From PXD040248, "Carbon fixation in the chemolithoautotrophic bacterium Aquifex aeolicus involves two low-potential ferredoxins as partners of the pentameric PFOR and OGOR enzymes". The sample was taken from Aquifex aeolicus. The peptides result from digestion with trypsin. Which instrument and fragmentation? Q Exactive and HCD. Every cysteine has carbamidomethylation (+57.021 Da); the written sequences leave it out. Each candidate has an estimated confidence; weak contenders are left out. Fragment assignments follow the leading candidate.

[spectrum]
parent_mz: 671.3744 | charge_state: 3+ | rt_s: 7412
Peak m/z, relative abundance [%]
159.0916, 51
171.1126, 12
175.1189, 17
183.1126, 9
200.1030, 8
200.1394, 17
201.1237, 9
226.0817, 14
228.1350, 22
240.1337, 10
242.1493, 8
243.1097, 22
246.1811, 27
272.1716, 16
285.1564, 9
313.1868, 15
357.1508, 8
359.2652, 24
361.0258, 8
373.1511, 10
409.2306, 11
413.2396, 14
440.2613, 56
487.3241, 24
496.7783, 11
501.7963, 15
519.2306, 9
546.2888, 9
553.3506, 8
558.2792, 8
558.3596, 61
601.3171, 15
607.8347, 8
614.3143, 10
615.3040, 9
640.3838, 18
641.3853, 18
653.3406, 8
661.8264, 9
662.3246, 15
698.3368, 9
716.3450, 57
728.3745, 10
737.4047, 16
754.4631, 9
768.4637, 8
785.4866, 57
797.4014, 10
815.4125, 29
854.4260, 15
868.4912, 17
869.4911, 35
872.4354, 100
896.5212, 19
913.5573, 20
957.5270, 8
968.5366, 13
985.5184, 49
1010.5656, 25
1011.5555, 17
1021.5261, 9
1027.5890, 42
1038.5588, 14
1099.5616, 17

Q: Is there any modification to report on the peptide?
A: The answer is no.

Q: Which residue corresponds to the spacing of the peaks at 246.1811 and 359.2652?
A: Observed difference: 113.0841. Matching residue: leucine or isoleucine (L/I). Residue mass: 113.0841.

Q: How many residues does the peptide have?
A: Length: 18 residues.

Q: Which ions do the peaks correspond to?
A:
171.1126,internal GI
200.1030,internal AQ
200.1394,internal IN-CO
228.1350,internal IN
240.1337,b2-H2O
242.1493,internal QL
243.1097,internal NQ
246.1811,y2
285.1564,internal GIN
313.1868,internal LAQ
357.1508,internal NQN
359.2652,y3
487.3241,y4
558.3596,y5
601.3171,b5
614.3143,b11++
662.3246,b12-H2O++
698.3368,b6-H2O
716.3450,b6
768.4637,y7-NH3
785.4866,y7
797.4014,b7-H2O
815.4125,b7
854.4260,b8-H2O
872.4354,b8
896.5212,y8-NH3
957.5270,a9
985.5184,b9
1010.5656,y9-NH3
1027.5890,y9
1099.5616,b10

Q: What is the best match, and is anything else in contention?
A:
  KETLEDVGINQNLAQLVK | 99%

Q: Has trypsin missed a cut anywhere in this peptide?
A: 1, after K1.